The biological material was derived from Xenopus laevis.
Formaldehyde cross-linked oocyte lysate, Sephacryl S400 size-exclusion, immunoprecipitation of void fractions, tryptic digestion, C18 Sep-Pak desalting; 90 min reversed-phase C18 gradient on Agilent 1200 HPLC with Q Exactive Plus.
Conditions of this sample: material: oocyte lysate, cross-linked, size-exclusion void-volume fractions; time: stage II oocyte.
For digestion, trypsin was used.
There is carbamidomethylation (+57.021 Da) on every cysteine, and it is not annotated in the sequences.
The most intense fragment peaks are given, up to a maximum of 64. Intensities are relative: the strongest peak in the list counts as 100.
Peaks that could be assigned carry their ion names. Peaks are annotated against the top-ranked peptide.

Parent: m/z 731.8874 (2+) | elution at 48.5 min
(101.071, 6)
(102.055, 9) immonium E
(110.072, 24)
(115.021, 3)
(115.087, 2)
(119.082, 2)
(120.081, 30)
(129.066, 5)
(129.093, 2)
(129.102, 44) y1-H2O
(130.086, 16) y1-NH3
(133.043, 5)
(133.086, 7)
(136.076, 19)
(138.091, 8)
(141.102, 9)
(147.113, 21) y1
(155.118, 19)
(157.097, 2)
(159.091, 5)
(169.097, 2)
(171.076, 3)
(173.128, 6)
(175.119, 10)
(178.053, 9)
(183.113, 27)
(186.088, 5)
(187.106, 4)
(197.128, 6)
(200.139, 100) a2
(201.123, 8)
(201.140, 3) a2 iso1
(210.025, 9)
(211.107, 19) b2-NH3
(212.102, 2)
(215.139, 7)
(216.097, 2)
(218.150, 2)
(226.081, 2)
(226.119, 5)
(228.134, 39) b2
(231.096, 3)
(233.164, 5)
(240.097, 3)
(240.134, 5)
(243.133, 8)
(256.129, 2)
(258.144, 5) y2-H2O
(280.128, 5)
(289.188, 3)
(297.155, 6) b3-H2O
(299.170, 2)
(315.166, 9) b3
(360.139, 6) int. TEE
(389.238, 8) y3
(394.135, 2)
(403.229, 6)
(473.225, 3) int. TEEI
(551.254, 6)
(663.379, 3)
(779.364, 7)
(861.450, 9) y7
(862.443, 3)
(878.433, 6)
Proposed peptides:
1. NLSSTVTEEILEK [0.90]
Mods: none; Chemical formula: C62H107N15O25; Calculated monoisotopic mass: 1461.7563 Da; Intensity explained: 47%; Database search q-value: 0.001; Order not fixed by the main ion series: N1-L2, S4-V6, T7-I10, L11-E12